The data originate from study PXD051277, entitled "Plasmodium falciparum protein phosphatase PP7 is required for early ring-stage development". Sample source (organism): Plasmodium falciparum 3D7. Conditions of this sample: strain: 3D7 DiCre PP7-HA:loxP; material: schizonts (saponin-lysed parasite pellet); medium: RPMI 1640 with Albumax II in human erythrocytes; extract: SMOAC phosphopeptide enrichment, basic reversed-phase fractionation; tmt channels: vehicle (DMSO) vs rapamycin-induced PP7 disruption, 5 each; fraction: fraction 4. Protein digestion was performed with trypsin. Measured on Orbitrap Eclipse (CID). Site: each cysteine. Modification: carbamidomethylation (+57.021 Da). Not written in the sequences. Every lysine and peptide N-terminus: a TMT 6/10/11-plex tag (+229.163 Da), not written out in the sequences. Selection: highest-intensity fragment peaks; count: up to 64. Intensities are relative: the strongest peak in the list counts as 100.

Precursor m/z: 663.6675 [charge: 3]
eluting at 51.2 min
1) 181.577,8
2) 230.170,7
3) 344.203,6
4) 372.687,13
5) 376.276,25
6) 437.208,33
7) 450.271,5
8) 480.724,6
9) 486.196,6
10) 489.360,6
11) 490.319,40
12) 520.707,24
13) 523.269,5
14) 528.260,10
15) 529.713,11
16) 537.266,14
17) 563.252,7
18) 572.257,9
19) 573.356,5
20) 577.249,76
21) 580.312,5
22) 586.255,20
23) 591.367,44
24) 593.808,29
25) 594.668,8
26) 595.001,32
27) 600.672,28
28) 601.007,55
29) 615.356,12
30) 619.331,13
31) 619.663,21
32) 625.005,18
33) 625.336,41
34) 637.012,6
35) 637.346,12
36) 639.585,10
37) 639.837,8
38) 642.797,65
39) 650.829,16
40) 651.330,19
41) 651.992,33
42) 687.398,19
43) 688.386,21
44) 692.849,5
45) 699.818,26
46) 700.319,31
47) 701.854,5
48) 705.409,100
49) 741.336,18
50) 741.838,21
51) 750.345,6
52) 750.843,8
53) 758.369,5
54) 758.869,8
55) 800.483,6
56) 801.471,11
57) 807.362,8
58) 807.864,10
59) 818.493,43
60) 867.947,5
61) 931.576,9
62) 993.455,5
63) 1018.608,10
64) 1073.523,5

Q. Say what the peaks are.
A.
mz,ion
376.28,y(1)
490.32,y(2)
591.37,y(3)
705.41,y(4)
818.49,y(5)
931.58,y(6)
1018.61,y(7)
486.20,b(5)²⁺
529.71,b(6)²⁺
586.26,b(7)²⁺
642.80,b(8)²⁺
699.82,b(9)²⁺
750.35,b(10)²⁺
807.36,b(11)²⁺
573.36,y(3)-H2O
687.40,y(4)-H2O
688.39,y(4)-NH3
344.20,y(4)-H2O²⁺
800.48,y(5)-H2O
801.47,y(5)-NH3
372.69,b(4)-H3PO4²⁺
437.21,b(5)-H3PO4²⁺
480.72,b(6)-H3PO4²⁺
520.71,b(6)-H2O²⁺
1073.52,b(7)-H3PO4
537.27,b(7)-H3PO4²⁺
577.25,b(7)-H2O²⁺
593.81,b(8)-H3PO4²⁺
650.83,b(9)-H3PO4²⁺
741.34,b(10)-H2O²⁺
758.37,b(11)-H3PO4²⁺
230.17,intact tag
651.33,b(9)-H3PO4²⁺ M+1
700.32,b(9)²⁺ M+1
741.84,b(10)-H2O²⁺ M+1
750.84,b(10)²⁺ M+1
758.87,b(11)-H3PO4²⁺ M+1
807.86,b(11)²⁺ M+1

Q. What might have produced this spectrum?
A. RECS[Phospho]ESLINTNK
ID confidence: high, 99%